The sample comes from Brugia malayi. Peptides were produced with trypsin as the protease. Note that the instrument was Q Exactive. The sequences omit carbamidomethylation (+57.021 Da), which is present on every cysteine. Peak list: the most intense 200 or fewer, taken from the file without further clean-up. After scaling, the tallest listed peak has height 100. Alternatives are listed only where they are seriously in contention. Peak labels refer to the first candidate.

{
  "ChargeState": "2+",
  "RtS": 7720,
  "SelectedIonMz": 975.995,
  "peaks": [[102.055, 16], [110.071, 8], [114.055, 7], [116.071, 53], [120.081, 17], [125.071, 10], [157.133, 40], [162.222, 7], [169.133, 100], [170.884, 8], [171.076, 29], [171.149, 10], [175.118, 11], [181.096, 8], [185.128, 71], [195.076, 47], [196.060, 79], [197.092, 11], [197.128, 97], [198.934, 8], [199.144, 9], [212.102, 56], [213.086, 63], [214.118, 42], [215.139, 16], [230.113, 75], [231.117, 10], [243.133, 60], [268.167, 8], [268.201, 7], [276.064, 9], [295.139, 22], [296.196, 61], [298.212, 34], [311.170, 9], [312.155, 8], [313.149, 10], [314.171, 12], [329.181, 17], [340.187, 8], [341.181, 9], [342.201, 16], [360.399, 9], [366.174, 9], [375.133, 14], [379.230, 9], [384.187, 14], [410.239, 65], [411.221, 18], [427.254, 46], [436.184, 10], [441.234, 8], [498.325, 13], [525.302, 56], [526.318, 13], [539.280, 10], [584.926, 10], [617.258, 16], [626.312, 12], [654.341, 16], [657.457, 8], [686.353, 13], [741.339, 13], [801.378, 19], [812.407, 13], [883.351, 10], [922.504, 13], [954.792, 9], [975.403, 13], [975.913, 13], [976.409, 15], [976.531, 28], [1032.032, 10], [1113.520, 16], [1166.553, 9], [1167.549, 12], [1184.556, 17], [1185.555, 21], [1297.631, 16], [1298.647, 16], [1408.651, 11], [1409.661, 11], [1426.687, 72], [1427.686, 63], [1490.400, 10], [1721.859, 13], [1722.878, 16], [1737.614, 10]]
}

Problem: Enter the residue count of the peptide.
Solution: Peptide length = 18 residues.

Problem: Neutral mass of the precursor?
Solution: The calculation (m/z − 1.00728) × 2 returns 1949.975 Da.

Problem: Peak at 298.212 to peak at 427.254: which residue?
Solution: Peak-to-peak difference 129.042; matches glutamate (E), residue mass 129.043.

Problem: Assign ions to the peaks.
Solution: 102.055 -> immonium E, 116.071 -> y1, 157.133 -> a2, 185.128 -> b2, 212.102 -> y2-H2O, 213.086 -> y2-NH3, 230.113 -> y2, 231.117 -> y2 13C, 295.139 -> internal PNT-H2O, 296.196 -> internal PVV, 298.212 -> b3, 311.170 -> y3-H2O, 312.155 -> y3-NH3, 313.149 -> internal PNT, 314.171 -> internal ALE, 329.181 -> y3, 340.187 -> internal LEP, 342.201 -> internal LEV, 375.133 -> internal VCD, 384.187 -> internal PNTA, 410.239 -> y4-H2O, 411.221 -> y4-NH3, 427.254 -> b4, 498.325 -> a5, 525.302 -> y5, 526.318 -> b5, 626.312 -> internal PNTALE, 654.341 -> y6, 686.353 -> b6, 801.378 -> b7, 1113.520 -> b10, 1166.553 -> b11-H2O, 1167.549 -> b11-H2O 13C, 1184.556 -> b11, 1185.555 -> b11 13C, 1297.631 -> b12, 1409.661 -> b13-NH3, 1426.687 -> b13, 1427.686 -> b13 13C, 1721.859 -> b16

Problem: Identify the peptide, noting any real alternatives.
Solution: AILEVCDPNTALEPVVNP (secure, 99%)

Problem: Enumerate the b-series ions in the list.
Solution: b2, b3, b4, b5, b6, b7, b10, b11, b12, b13 and b16.

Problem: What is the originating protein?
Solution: Bm7560 (Bm7560, A0A0K0JSW5), residues 347 to 364.